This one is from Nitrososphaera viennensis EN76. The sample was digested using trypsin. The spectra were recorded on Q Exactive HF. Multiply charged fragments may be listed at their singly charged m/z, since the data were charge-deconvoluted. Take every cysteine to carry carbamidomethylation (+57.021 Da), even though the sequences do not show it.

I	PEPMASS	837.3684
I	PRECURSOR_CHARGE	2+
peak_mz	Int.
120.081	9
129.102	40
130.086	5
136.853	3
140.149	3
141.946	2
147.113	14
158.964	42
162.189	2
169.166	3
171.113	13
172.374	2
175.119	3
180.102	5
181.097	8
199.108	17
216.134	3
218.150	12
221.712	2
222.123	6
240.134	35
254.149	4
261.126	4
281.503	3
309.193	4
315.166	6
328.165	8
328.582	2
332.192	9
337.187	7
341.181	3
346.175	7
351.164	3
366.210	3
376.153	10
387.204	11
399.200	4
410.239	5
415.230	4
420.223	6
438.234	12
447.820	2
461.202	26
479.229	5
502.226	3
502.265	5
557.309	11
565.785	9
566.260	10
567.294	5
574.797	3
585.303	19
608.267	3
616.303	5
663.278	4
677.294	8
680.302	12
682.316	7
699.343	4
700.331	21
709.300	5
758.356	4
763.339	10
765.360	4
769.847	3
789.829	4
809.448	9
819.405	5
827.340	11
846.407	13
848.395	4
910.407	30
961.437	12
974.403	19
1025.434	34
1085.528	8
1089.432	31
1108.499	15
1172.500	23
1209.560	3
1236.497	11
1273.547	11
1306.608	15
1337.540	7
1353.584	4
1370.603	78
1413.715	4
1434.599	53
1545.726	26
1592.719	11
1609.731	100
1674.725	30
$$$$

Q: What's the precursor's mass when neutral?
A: Multiplying (m/z − 1.00728) by 2 gives a neutral mass of 1672.722 Da.

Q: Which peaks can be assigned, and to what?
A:
y1 +K: 147.113
y2 +A: 218.150
y3 +N: 332.192
y4 +M(+15.99): 479.229
y5 +S: 566.260
y6 +N: 680.302
y7 +M(+15.99): 827.340
y8 +F: 974.403
y9 +D: 1089.432
y10 +F: 1236.497
y11 +T: 1337.540
y12 +P: 1434.599
b2 +(-17.03)-QK: 240.134
b3 +P: 337.187
b4 +T: 438.234
b5 +F: 585.303
b6 +D: 700.331
y1-18: 129.102
y1-17: 130.086
y3-17: 315.166
y4-64: 415.230
y5-64: 502.265
y6-64: 616.303
y6-17: 663.278
y7-64: 763.339
y8-64: 910.407
y9-64: 1025.434
y10-64: 1172.500
y11-64: 1273.547
y12-64: 1370.603
b2-18: 222.123
b4-18: 420.223
b5-18: 567.294
b6-18: 682.316
a3: 309.193
a4: 410.239
a5: 557.309
internal PTF-18: 328.165
internal PTF: 346.175
internal PTFD: 461.202
internal PTFDF: 608.267
immonium F: 120.081

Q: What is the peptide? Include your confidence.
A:
* (-17.03)-QKPTFDFM(+15.99)NSM(+15.99)NAK - firm

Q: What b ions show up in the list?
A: b2, b3, b4, b5 and b6.

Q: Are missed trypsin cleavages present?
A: No missed sites.